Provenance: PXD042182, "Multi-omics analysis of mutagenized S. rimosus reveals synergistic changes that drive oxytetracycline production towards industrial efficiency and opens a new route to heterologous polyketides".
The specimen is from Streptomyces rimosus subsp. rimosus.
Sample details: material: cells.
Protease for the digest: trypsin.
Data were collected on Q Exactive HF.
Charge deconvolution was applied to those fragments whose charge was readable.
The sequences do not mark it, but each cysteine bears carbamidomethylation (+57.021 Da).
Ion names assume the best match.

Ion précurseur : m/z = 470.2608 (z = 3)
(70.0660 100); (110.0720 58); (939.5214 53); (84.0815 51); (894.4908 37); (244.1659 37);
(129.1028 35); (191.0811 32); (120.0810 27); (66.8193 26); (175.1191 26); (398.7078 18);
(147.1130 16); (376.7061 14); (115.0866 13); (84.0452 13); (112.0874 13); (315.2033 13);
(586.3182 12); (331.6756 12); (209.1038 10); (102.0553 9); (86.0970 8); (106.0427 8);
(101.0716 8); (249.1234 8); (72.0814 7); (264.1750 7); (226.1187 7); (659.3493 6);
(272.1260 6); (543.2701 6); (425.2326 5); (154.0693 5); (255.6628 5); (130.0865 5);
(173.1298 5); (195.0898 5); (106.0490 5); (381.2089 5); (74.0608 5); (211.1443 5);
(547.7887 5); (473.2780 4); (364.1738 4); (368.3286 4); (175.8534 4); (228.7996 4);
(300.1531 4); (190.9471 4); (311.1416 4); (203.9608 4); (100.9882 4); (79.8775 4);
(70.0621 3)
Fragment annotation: 147.1130 = y1 +K, 74.0608 = y1++, 244.1659 = y2 +P, 315.2033 = y3 +A, 586.3182 = y6 +AAE, 255.6628 = b4++, 894.4908 = b8, 547.7887 = b10++ +AE, 129.1028 = y1-H2O, 130.0865 = y1-NH3, 272.1260 = internal AAE, 70.0660 = immonium P, 84.0452 = immonium E-H2O, 84.0815 = immonium K-NH3, 101.0716 = immonium Q, 102.0553 = immonium E, 112.0874 = immonium R-NH3
Peptide: RKPQQNAAAEAPK [0.99]
Modifications: none | Elemental formula: C59H101N21O19 | Calculated monoisotopic mass: 1407.7583 Da | Mass error: +1.6 ppm | Protein: Small ribosomal subunit protein uS3 (rpsC, A0ABY3Z3K2) | Position in protein: 246-258 | Precursor neutral mass: 1407.761 Da | Termini: one end was not made by the enzyme | Residues the ladder does not order: R1-Q4, Q5-A7, A9-E10